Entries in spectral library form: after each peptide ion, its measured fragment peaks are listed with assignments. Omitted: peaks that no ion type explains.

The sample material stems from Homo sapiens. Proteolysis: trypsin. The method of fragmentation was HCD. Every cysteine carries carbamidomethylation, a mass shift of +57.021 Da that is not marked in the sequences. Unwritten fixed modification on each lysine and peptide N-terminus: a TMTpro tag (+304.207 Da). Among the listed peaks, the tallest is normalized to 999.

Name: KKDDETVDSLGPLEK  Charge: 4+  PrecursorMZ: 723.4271
155.08 ... 308 internal-GP;
183.15 ... 305 internal-PL-CO;
211.14 ... 135 internal-PL;
268.16 ... 78 internal-LGP;
305.21 ... 154 intact tag;
340.19 ... 49 internal-PLE;
395.75 ... 299 y(4)++;
424.26 ... 79 y(5)++;
428.95 ... 49 b(3)+++;
451.32 ... 756 y(1);
467.29 ... 107 b(4)+++;
543.99 ... 71 b(6)+++;
562.35 ... 139 y(2)-H2O;
577.01 ... 60 b(7)+++;
580.36 ... 999 y(2);
615.36 ... 409 b(8)+++;
642.93 ... 77 b(3)++;
644.37 ... 420 b(9)+++;
682.06 ... 81 b(10)+++;
693.44 ... 439 y(3);
700.44 ... 76 b(4)++;
701.07 ... 379 b(11)+++;
733.42 ... 44 b(12)+++;
764.96 ... 61 b(5)++;
790.50 ... 432 y(4);
815.48 ... 58 b(6)++;
847.52 ... 485 y(5);
865.02 ... 73 b(7)++;
922.53 ... 293 b(8)++;
957.04 ... 149 b(9)-H2O++;
966.05 ... 261 b(9)++;
1013.58 ... 66 b(10)-H2O++;
1022.59 ... 139 b(10)++;
1047.63 ... 46 y(7);
1051.10 ... 268 b(11)++
Match probability: 99%